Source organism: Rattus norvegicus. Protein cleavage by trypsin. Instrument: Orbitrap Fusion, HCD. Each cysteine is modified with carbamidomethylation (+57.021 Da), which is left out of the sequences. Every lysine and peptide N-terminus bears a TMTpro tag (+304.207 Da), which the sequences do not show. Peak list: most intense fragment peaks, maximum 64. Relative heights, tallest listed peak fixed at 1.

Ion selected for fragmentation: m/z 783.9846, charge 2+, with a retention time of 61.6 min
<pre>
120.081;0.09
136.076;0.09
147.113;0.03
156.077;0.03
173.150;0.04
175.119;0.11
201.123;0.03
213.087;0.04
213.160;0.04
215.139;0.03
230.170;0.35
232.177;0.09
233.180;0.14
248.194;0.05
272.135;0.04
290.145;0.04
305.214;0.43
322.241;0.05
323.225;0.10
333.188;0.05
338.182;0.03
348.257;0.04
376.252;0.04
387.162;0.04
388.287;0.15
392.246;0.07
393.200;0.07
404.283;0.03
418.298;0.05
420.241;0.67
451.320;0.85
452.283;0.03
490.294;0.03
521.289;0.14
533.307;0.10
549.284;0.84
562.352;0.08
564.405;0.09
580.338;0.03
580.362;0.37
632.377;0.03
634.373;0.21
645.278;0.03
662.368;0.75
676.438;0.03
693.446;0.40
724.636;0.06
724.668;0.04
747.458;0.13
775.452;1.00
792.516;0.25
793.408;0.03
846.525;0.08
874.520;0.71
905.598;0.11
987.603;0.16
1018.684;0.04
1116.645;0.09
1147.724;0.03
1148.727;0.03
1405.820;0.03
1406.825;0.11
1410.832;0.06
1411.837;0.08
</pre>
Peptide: DEILVIEK (0.99)
Mods: only the fixed ones
Formula: C59[13C]14H125N11[15N]4O21
Theoretical neutral mass: 1565.9526 Da
Precursor mass error: +1.3 ppm
Intensity explained: 74%
Bond coverage: 7 of 7
From protein: Sorting nexin 25 (Snx25, A0A8I5ZS17)
Measured neutral mass: 1565.955 Da
Fragment matches:
b4+ 775.452
y1+ 451.320
b2+ 549.284
b3+ 662.368
b5+ 874.520
b1+ 420.241
tag ion 305.214
y3+ 693.446
y2+ 580.362
y4+ 792.516
a3+ 634.373
b6+ 987.603
a2+ 521.289
a4+ 747.458
y5+ 905.598
b7+ 1116.645
a5+ 846.525
y2-H2O+ 562.352
a1+ 392.246
int(LV) 213.160
y6+ 1018.684
y7+ isotope 1148.727
y7+ 1147.724